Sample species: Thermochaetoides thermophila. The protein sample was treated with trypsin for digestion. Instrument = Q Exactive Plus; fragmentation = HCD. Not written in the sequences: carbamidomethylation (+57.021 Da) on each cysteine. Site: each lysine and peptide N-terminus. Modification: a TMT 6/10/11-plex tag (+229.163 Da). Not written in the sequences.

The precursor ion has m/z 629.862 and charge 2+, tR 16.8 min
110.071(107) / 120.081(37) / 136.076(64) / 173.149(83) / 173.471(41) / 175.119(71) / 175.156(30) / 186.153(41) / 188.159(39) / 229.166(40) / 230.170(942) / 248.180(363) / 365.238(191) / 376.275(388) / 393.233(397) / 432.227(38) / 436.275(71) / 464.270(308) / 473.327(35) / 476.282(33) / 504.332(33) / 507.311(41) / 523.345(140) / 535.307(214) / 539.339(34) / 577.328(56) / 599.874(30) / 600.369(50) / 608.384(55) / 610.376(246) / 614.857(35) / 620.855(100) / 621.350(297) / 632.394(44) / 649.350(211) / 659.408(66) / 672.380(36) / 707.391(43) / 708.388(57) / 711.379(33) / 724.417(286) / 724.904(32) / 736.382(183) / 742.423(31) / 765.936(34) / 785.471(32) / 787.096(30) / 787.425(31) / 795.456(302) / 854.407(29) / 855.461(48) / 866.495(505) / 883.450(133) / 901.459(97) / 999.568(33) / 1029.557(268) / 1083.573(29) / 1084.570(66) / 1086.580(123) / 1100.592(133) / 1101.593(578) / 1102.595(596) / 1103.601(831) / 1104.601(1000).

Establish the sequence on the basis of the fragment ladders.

For the precursor at m/z 629.862 in charge state 2+, the neutral mass is 1257.709 Da.

Stepping through the y ions from the C-terminus, beginning from water plus a proton (19.018):
y1 376.275: +357.257 = K(+229.16)
y2 523.345: +147.070 = F
y3 610.376: +87.031 = S
y4 724.417: +114.041 = N
y5 795.456: +71.039 = A
y6 866.495: +71.039 = A
MH+ exceeds the last y ion by 392.22, corresponding to Y with the terminal +229.16

Here is the b series, read from the N-terminus and starting from a proton (1.007):
b1 393.233: +392.226 = Y with the terminal +229.16
b2 464.270: +71.037 = A
b3 535.307: +71.037 = A
b4 649.350: +114.043 = N
b5 736.382: +87.032 = S
b6 883.450: +147.068 = F
Remainder from the last b ion to MH+ minus water: 357.26 = K(+229.16)

The spectrum is assigned to YAANSFK, calculated mass 1257.712 Da.

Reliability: high
Peak identities:
imm(F) 120.081
imm(Y) 136.076
intact tag 230.170
a1 365.238
y1 376.275
b1 393.233
a2 436.275
b2 464.270
a3 507.311
y2 523.345
b3 535.307
y3 610.376
parent-H2O^2 620.855
parent-NH3^2 621.350
b4 649.350
y4-NH3 707.391
a5 708.388
y4 724.417
b5 736.382
y5 795.456
a6 855.461
y6 866.495
b6 883.450